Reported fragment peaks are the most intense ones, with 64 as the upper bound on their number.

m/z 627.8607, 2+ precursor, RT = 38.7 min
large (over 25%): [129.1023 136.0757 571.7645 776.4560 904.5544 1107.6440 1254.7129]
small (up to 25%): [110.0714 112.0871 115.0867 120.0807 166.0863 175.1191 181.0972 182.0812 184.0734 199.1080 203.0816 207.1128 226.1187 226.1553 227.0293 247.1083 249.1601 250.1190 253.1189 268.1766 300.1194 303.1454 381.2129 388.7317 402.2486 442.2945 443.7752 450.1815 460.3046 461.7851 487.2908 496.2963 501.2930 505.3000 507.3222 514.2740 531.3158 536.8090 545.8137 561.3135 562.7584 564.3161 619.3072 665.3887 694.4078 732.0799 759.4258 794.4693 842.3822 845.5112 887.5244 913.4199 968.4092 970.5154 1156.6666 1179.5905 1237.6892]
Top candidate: KRFEKRLMF, highly likely
Mods: none
Formula: C58H95N17O12S
Calculated mass: 1253.7067 Da
Precursor mass error: +0.1 ppm
Explained intensity: 23%
Cleavages seen: 4 of 8
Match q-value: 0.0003
Precursor neutral mass: 1253.707 Da
Order taken from the database: K1-R2, F3-E4, K5-R6, L7-M8
Fragment matches:
| m/z | ion |
|---|---|
| 112.0871 | imm. R-NH3 |
| 120.0807 | imm. F |
| 166.0863 | y1 |
| 268.1766 | b2-NH3 |
| 536.8090 | b8-NH3(2+) |
| 561.3135 | b4 |
| 694.4078 | y5 |
| 845.5112 | b6 |
| 970.5154 | y7 |
| 1254.7129 | parent |

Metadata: Taxon: Homo sapiens. Protease: none. MS instrument: orbitrap.